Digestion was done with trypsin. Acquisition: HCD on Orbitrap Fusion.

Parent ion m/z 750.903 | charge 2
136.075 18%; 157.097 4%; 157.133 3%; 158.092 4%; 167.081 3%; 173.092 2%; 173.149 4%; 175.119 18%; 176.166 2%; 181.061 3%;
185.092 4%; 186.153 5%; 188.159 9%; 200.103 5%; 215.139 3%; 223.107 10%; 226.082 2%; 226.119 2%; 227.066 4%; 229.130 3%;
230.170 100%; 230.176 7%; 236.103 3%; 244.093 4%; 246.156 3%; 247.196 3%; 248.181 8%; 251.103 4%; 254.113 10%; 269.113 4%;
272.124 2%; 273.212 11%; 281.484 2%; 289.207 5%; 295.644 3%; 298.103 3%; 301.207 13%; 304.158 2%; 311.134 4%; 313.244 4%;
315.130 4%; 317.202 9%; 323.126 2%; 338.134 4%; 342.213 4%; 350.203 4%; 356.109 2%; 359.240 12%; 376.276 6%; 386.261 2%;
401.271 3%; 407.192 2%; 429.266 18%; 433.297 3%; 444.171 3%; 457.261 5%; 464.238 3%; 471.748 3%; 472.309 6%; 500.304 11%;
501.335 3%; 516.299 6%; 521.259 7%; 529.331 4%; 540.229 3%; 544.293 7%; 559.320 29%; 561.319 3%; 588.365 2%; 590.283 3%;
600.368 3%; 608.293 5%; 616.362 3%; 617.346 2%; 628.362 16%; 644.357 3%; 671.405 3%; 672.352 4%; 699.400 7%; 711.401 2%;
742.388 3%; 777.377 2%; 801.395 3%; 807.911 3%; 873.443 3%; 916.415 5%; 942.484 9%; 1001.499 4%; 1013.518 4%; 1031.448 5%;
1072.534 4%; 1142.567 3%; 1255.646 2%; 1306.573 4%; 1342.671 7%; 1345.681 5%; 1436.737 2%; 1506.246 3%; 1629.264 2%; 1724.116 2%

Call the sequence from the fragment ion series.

For the precursor at m/z 750.903 in charge state 2+, the neutral mass is 1499.791 Da.

y series from the C-terminal end, starting value H2O + H+ (19.018):
y1 175.119: +156.101 = R
y2 246.156: +71.037 = A
y3 359.240: +113.084 = L/I
y5 559.320: +200.080 = perhaps A + E (order unknown)
y ion 873.443: +314.123 = perhaps Q + W (order unknown)
y ion 1001.499: +128.056 = Q
y ion 1072.534: +71.035 = A
What is left from the last y ion to MH+: 428.26 = perhaps A + Q, after taking off the terminal +229.16 (order unknown)

Take a proton (1.007) as the start and read the b series from the N-terminus:
b1 301.207: +300.200 = A with the terminal +229.16
b2 429.266: +128.059 = Q
b3 500.304: +71.038 = A
b4 628.362: +128.058 = Q
b5 699.400: +71.038 = A
b7 942.484: +243.084 = perhaps D + Q, or E + N, or G + W (order unknown)
b8 1013.518: +71.034 = A
b9 1142.567: +129.049 = E
b10 1255.646: +113.079 = L/I
MH+ - H2O - last b ion: 227.14 = perhaps A + R, or L/I + N, or Q + V (order unknown)

So far the sequence reads [TMT6plex]-AQAQA<gap 243.084>AELAR, with masses in place of the unread parts. I and L are not distinguished.

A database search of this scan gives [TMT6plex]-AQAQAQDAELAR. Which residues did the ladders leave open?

243.084 Da is QD, whose residues add up to 243.086.
The peptide's calculated mass is 1499.790 Da.

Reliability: 99%
Peak annotations:
175.119	y(1)
246.156	y(2)
359.240	y(3)
559.320	y(5)
873.443	y(8)
1001.499	y(9)
1072.534	y(10)
301.207	b(1)
429.266	b(2)
500.304	b(3)
628.362	b(4)
699.400	b(5)
942.484	b(7)
1013.518	b(8)
1142.567	b(9)
1255.646	b(10)
158.092	y(1)-NH3
229.130	y(2)-NH3
342.213	y(3)-NH3
273.212	a(1)
401.271	a(2)
472.309	a(3)
600.368	a(4)
671.405	a(5)
742.388	precursor-NH3²⁺
315.130	int. AQD
444.171	int. QDAE
230.170	tag ion